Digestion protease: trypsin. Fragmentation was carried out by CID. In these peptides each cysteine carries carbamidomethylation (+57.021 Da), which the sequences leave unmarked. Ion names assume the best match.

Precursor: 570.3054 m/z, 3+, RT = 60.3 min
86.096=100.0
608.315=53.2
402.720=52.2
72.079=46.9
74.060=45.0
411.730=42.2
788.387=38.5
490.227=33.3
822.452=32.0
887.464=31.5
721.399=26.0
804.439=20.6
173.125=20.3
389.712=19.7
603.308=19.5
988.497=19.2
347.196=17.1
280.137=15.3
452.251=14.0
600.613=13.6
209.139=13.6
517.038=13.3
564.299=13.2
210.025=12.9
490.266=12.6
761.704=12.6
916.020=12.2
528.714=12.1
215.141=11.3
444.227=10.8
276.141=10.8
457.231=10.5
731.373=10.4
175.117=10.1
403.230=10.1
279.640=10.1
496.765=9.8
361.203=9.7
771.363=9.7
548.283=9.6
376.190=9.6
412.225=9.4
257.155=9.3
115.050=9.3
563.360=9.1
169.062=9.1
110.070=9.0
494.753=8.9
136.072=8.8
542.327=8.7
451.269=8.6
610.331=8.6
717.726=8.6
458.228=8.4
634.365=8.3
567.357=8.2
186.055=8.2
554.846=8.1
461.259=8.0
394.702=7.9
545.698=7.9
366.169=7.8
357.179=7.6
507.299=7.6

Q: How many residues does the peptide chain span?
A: 16 amino acid residues.

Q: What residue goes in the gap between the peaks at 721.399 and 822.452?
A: A difference of 101.053 is observed; it matches threonine (T), residue mass 101.048.

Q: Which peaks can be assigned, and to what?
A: 175.117 y1 +R, 490.227 y4 +DEA, 603.308 y5 +L, 731.373 y6 +Q, 788.387 y7 +G, 394.702 y7++, 887.464 y8 +V, 444.227 y8++, 988.497 y9 +T, 494.753 y9++, 608.315 b6, 721.399 b7 +I, 361.203 b7++, 822.452 b8 +T, 411.730 b8++, 461.259 b9++ +V, 610.331 b12++ +GQL, 357.179 y6-H2O++, 771.363 y7-NH3, 276.141 b3-H2O, 804.439 b8-H2O, 402.720 b8-H2O++, 452.251 b9-H2O++, 209.139 a2, 564.299 prec-H2O+++, 215.141 int IT, 72.079 imm. V, 74.060 imm. T, 86.096 imm. L/I, 110.070 imm. H

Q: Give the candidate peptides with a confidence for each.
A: HVGLSNITVGQLDEAR
Posterior probability: 0.99
Other contenders: none close

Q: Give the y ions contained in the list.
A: y1, y4, y5, y6, y7, y8 and y9.

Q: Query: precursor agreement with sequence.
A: Since the calculated m/z is 570.3041, the error works out to +2.3 ppm.

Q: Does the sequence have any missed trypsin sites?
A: None present.

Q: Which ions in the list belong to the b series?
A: b6, b7, b8, b9 and b12.